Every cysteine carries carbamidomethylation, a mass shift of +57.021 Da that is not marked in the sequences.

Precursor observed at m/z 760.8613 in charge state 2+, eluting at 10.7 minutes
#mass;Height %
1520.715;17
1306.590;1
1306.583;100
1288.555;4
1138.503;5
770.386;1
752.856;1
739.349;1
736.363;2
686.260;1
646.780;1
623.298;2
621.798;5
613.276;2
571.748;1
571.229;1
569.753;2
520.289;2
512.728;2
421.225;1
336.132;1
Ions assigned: y3 = 421.225, y8++ = 512.728, y4 = 520.289, y9++ = 569.753, y6 = 736.363, y9 = 1138.503, y11-H2O = 1288.555, y11 = 1306.590, precursor = 1520.715
Call: TLPANCQDTVVM[Oxidation]R
Conf.: 0.90
PTMs: oxidation on M12
Formula: C61H105N19O22S2
Calculated mass: 1519.7123 Da
Explained intensity: 24%
Bonds covered: 6 of 12
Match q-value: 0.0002
Protein: Glutamate decarboxylase (Amuc_0372, B2UN99)
Protein's organism: Akkermansia muciniphila
Order taken from the database: T1-L2, P3-A4, C6-Q7, D8-T9, V11-R13

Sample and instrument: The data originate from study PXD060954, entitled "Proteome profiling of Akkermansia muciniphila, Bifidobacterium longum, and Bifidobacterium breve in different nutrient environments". The sample analysed here came from Akkermansia muciniphila ATCC BAA-835. Recorded for this sample: strain: ATCC BAA-835; treatment: monoculture; medium: BHI base medium; material: cell pellet; time: 24 h. Peptides were produced with trypsin as the protease. These spectra were measured on timsTOF Pro.